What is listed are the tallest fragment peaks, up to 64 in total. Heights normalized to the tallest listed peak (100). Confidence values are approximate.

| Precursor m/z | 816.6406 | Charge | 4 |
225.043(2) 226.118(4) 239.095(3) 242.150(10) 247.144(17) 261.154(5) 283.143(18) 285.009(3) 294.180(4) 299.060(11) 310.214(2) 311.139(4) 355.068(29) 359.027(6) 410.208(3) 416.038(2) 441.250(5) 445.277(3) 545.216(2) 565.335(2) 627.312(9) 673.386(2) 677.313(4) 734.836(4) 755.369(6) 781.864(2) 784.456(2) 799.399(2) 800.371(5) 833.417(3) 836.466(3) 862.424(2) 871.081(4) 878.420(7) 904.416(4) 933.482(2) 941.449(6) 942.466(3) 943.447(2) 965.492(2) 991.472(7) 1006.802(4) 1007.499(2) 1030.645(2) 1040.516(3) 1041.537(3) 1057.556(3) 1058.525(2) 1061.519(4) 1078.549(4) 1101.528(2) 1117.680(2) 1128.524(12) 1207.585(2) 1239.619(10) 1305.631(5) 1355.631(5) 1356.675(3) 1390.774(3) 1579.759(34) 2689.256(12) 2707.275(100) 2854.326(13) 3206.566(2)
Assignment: FVYFPDENHWVLHPQN[+0.9840]AQVWQGEFFK, low; else FVYFPDENHWVLHPQ[+0.9840]NAQVWQGEFFK, very low
Measured neutral mass: 3262.533 Da
What each peak is (top candidate): y2 +FK (294.180), y3 +F (441.250), y5 +GE (627.312), y6 +Q (755.369), y7 +W (941.449), y8 +V (1040.516), y10 +AQ (1239.619), y13 +PQN[+0.9840] (1579.759), y21²⁺ (1305.631), y22 +P (2707.275), y23 +F (2854.326), b2 +FV (247.144), b3 +Y (410.208), y13-NH3²⁺ (781.864), y22-H2O (2689.256), internal PQ (226.118), internal YF-CO (283.143), internal YF (311.139)

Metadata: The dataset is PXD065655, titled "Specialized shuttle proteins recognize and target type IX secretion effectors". The specimen is from Flavobacterium johnsoniae. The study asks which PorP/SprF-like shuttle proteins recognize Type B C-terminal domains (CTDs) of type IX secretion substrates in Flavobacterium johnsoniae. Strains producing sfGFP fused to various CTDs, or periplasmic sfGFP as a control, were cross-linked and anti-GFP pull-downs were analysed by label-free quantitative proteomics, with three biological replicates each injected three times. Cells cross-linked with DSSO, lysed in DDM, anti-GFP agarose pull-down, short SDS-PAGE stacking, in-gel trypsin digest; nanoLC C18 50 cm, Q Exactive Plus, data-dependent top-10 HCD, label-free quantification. Sample conditions: strain: CJ1827 (streptomycin-resistant derivative of ATCC 17061); material: cell lysate; medium: Casitone Yeast Extract (CYE); extract: anti-GFP co-immunoprecipitation after DSSO cross-linking. Digestion protease: trypsin. Spectra from Q Exactive Plus. Where isotope peaks gave a fragment's charge, it was converted to its singly charged m/z.